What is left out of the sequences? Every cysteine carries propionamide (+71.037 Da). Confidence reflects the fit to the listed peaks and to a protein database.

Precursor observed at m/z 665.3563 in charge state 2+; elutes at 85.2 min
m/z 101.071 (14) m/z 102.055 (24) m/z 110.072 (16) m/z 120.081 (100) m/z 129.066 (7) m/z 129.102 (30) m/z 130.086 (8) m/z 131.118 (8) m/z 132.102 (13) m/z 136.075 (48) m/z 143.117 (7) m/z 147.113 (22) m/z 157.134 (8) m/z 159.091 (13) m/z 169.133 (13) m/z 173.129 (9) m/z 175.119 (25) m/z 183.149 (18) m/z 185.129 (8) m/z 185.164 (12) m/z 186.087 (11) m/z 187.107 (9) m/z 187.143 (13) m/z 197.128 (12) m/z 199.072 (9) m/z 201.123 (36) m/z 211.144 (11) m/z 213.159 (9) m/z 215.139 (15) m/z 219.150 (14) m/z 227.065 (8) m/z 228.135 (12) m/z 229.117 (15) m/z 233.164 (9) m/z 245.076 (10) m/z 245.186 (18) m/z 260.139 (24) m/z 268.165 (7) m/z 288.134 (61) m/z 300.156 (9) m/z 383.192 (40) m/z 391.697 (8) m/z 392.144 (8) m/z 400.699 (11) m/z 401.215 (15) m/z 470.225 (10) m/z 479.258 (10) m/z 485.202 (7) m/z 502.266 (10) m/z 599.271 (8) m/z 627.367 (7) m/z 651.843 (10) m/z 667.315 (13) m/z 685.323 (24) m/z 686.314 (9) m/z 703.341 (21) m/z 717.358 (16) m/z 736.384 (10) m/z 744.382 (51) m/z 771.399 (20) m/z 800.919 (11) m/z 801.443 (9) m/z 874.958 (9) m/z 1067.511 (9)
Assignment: TWITNSPVADLL (0.99)
Modifications: none | Formula: C61H96N14O19 | Calculated monoisotopic mass: 1328.6976 Da | Precursor error: +0.3 ppm | Explained intensity: 24% | Source protein: Glutaryl-CoA dehydrogenase, mitochondrial (GCDH, Q2KHZ9) | Location: 211-222 | Protein's organism: Bos taurus | Precursor neutral mass: 1328.698 Da | Order not shown by the fragments: T1-W2, N5-S6, P7-D10
Interpreted peaks: 132.102 (y1), 159.091 (imm. W), 245.186 (y2), 260.139 (a2), 268.165 (internal PVA), 288.134 (b2), 300.156 (internal ADL), 383.192 (internal PVAD), 401.215 (b3), 502.266 (b4), 627.367 (y6), 686.314 (b6-NH3), 703.341 (b6), 1067.511 (b10-H2O)

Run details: Sample species: Bos taurus. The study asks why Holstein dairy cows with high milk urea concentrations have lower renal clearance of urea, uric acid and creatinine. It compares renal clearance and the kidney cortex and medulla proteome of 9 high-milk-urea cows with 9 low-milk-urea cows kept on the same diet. The sample: strain: German Holstein; material: kidney cortex and medulla; medium: total mixed ration, 15% crude protein. Proteolytic enzyme: trypsin. The mass spectrometer used for acquisition was Q Exactive HF.